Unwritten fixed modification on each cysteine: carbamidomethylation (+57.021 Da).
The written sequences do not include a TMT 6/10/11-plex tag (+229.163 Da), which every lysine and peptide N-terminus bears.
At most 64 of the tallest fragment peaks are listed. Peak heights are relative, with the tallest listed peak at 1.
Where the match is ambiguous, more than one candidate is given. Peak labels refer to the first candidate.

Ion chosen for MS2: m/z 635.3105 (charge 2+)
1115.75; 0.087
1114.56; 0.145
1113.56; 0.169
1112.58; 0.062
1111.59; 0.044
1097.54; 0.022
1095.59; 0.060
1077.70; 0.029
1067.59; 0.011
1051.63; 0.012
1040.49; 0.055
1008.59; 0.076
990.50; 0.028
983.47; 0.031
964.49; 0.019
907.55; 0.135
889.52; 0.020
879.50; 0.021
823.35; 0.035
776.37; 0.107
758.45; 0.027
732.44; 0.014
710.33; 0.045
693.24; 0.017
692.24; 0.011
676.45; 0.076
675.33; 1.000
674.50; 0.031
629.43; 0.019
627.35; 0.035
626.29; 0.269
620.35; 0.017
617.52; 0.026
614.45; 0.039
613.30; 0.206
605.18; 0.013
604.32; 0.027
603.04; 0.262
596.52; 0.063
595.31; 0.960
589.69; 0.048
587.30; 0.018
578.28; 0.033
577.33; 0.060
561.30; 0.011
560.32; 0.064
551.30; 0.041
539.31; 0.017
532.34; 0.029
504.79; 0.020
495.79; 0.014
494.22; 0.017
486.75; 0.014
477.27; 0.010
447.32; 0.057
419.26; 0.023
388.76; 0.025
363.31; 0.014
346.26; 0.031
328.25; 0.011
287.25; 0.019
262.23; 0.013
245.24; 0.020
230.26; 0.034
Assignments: y5 = 595.31, y6 = 710.33, y7 = 823.35, y8 = 983.47, b2 = 447.32, b3 = 560.32, b4 = 675.33, b5 = 776.37, b6 = 907.55, b7 = 1008.59, b8 = 1095.59, y3-NH3 = 346.26, y5-H2O = 577.33, b5-H2O = 758.45, b6-H2O = 889.52, b7-H2O = 990.50, a2 = 419.26, a3 = 532.34, a6 = 879.50, precursor-H2O++ = 626.29, b3 iso1 = 561.30, b4 iso1 = 676.45
First choice: GCLDTMTSR (confidence 0.99)
Modified residues: only the fixed ones; Formula: C47[13C]4H89N14[15N]O18S2; Precursor error: +0.7 ppm; Cleavages seen: 8 of 8; From protein: Aspartate aminotransferase (PAPYR_930, A0ABQ8UXL7); Location: 322-330; Measured neutral mass: 1268.606 Da

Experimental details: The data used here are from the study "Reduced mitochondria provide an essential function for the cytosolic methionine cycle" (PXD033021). The origin of the sample is Paratrimastix pyriformis. Sample details: material: cells; tmt channels: differential centrifugation subcellular fractions (LOPIT). Enzyme: trypsin. Fragment spectra were generated by CID and measured on Orbitrap Fusion. Fragment masses are of low resolution, good to about 0.5 m/z.